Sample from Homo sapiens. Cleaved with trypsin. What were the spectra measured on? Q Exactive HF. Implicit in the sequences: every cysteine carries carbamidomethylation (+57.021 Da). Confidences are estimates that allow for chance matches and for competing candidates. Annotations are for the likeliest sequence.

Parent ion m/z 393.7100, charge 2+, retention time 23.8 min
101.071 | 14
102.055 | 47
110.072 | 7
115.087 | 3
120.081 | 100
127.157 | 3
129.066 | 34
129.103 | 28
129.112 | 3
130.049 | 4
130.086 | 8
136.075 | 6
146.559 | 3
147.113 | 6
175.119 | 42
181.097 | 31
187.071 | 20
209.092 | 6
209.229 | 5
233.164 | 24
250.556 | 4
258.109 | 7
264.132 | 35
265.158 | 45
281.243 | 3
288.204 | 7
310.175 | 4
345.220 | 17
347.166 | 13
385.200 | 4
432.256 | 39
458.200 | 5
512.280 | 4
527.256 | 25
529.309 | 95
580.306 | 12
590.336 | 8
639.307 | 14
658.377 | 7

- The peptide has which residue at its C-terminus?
  Residue: arginine (R).

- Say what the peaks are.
  - 175.119: y1
- 288.204: y2
- 432.256: y4
- 529.309: y5
- 265.158: y5^2
- 129.066: b2
- 258.109: b3
- 512.280: y5-NH3
- 101.071: a2
- 385.200: prec-NH3^2
- 187.071: internal-GE
- 102.055: immonium E
- 129.112: immonium R

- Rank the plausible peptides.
  AGEPSGLR
Posterior probability: 0.99

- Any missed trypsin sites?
  No missed sites.

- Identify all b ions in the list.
  b2 and b3.

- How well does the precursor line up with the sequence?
  Theory gives m/z 393.7089; the error is then +2.9 ppm.

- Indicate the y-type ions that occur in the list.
  y1, y2, y4 and y5.